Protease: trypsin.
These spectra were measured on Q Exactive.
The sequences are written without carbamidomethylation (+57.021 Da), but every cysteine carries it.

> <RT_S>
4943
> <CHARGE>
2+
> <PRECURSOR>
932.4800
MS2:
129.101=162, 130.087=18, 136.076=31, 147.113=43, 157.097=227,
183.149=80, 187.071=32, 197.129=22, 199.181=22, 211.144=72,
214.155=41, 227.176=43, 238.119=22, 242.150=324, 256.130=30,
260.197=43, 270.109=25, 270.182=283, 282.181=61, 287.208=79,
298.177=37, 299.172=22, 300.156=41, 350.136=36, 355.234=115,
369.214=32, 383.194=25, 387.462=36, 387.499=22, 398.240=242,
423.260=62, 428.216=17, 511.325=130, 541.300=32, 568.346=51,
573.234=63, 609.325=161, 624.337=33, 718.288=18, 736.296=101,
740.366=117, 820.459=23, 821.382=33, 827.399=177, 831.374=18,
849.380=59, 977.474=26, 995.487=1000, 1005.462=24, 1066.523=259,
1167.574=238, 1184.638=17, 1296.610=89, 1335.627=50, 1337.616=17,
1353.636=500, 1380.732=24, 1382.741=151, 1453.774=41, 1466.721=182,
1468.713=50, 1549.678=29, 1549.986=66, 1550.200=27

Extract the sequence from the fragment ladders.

Precursor: m/z 932.4800; charge: 2+; neutral mass: 1862.945 Da.

y series | from C-terminus | start H2O + H+ (19.018):
y1 147.113: +128.095 = K
y2 260.197: +113.084 = L/I
y3 423.260: +163.063 = Y
y(n) 609.325: +186.065 = a mass that would fit W, or A + D, or E + G
y(n) 740.366: +131.041 = M
y(n) 827.399: +87.033 = S
y(n) 995.487: +168.088 = a mass that would fit A + P
y(n) 1066.523: +71.036 = A
y(n) 1167.574: +101.051 = T
y(n) 1296.610: +129.036 = E
y(n) 1353.636: +57.026 = G
y(n) 1466.721: +113.085 = L/I
Mass difference, last y ion to MH+: 397.23 = a gap, not read here

Reading the b ions from the N-terminus, with a proton (1.007) as the start:
b(n) 157.097: +156.090 = a mass that would fit R, or G + V
b(n) 270.182: +113.085 = L/I
b(n) 398.240: +128.058 = Q
b(n) 511.325: +113.085 = L/I
b(n) 568.346: +57.021 = G

Result: [156.090]LQLGETA[168.088]SM[186.065]YLK, incomplete where a mass is shown. Any L could be I.

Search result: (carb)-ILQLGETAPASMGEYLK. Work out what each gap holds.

- (carb)-I: calculated 156.090, observed 156.090
- PA: calculated 168.090, observed 168.088
- GE: calculated 186.064, observed 186.065
The peptide's calculated mass is 1862.945 Da.

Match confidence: fairly high, 85%
Matched peaks:
| m/z | ion |
|---|---|
| 147.113 | y1 |
| 260.197 | y2 |
| 423.260 | y3 |
| 609.325 | y5 |
| 740.366 | y6 |
| 827.399 | y7 |
| 995.487 | y9 |
| 1066.523 | y10 |
| 1167.574 | y11 |
| 1296.610 | y12 |
| 1353.636 | y13 |
| 1466.721 | y14 |
| 157.097 | b1 |
| 270.182 | b2 |
| 398.240 | b3 |
| 511.325 | b4 |
| 568.346 | b5 |
| 130.087 | y1-NH3 |
| 977.474 | y9-H2O |
| 1335.627 | y13-H2O |
| 129.101 | a1 |
| 187.071 | int(GE) |
| 214.155 | int(LQ-CO) |
| 238.119 | int(PAS-H2O) |
| 242.150 | int(LQ) |
| 256.130 | int(PAS) |
| 299.172 | int(QLG) |
| 300.156 | int(LGE) |
| 350.136 | int(GEY) |
| 355.234 | int(LQL) |
| 428.216 | int(QLGE) |
| 573.234 | int(PASMGE) |
| 136.076 | immonium Y |